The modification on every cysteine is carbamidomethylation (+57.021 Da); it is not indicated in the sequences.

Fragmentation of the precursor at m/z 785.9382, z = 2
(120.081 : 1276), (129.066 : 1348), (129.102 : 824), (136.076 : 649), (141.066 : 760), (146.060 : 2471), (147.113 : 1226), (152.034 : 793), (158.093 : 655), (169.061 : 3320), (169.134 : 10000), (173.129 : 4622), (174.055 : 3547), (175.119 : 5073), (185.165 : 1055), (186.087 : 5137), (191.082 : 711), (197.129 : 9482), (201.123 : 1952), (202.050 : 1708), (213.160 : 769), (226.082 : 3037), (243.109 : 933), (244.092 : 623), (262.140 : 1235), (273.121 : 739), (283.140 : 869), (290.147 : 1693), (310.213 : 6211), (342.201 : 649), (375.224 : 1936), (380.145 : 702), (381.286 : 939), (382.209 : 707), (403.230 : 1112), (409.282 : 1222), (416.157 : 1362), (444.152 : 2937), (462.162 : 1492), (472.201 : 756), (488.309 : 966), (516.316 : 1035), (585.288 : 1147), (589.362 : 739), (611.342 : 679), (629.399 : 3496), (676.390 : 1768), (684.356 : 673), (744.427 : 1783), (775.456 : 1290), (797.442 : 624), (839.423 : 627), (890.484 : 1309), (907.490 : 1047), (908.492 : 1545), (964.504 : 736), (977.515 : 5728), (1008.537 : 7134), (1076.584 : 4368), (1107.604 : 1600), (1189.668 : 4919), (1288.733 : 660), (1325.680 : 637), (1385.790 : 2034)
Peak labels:
y1-H2O: 129.102
y1: 147.113
a2: 158.093
b2-NH3: 169.061
b2: 186.087
y2: 262.140
b3: 283.140
internal PVL: 310.213
internal ILD: 342.201
y3: 375.224
b4: 382.209
internal PVLV: 409.282
y4: 488.309
internal PVLVSD: 611.342
y6: 676.390
y7: 775.456
y8: 890.484
b10-H2O: 964.504
y9: 977.515
y10: 1076.584
y11: 1189.668
y12: 1288.733
y13: 1385.790
Best match: GQPVLVSDVSTILDK, probability 99%
Mods: none
Elemental formula: C69H119N17O24
Monoisotopic mass: 1569.8614 Da
Intensity explained: 36%
Backbone bonds with an ion: 12 of 14
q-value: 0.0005
Measured neutral mass: 1569.862 Da

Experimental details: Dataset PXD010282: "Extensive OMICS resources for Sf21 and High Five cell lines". Species listed for the study: Spodoptera frugiperda and Trichoplusia ni. The sample: strain: Sf21; material: cells; extract: tryptic peptides, high pH reversed-phase prefractionated; method: MaxQuant Andromeda peak list, HCD FTMS. Enzyme used for proteolysis: trypsin. Fragment peaks have been charge-reduced to 1+ wherever their charge could be determined.